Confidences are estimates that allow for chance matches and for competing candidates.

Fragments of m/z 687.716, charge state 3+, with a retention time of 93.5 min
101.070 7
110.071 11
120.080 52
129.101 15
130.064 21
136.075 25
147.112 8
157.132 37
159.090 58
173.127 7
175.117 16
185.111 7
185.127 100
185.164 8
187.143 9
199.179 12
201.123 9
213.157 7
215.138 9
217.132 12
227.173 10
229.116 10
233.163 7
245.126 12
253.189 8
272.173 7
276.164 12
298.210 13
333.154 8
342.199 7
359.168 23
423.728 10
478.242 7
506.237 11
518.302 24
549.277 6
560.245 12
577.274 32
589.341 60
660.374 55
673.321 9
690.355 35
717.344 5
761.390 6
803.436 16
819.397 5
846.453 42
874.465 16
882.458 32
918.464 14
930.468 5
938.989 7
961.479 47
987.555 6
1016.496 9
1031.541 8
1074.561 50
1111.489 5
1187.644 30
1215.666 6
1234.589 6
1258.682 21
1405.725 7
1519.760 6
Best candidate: IALPFNFAILDWAAK[GG]TR
ID confidence: 0.99
Mods: a diglycine remnant of ubiquitin on K15; Theoretical neutral mass: 2060.1207 Da; Share of listed intensity explained: 77%; Backbone bonds with an ion: 12 of 16; Residues whose order the peaks leave open: I1-A2, P4-F7
Fragment matches: 175.12 y1+, 276.16 y2+, 518.30 y3+, 589.34 y4+, 660.37 y5+, 846.45 y6+, 423.73 y6++, 961.48 y7+, 1074.56 y8+, 1187.64 y9+, 1258.68 y10+, 882.46 y14++, 938.99 y15++, 185.13 b2+, 298.21 b3+, 803.44 b7+, 874.47 b8+, 987.56 b9+, 1215.67 b11+, 157.13 a2+, 199.18 IL-CO internal, 201.12 LD-CO internal, 217.13 PF-CO internal, 227.17 IL internal, 229.12 LD internal, 245.13 PF internal, 333.15 NFA internal, 342.20 ILD internal, 359.17 PFN internal, 506.24 PFNF internal, 577.27 PFNFA internal, 690.36 PFNFAI internal, 120.08 imm(F), 159.09 imm(W)

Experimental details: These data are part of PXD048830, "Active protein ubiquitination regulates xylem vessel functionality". The specimen is from Arabidopsis thaliana. Experimental condition: material: seedling; treatment: dexamethasone (DEX); dose: 10 uM; time: 6 h; medium: Murashige and Skoog medium; extract: ubiquitin remnant (K-ε-GG) peptide immunoprecipitation. Proteolysis was carried out with trypsin. The peptide ions were fragmented by HCD; the mass spectrometer was Q Exactive Plus.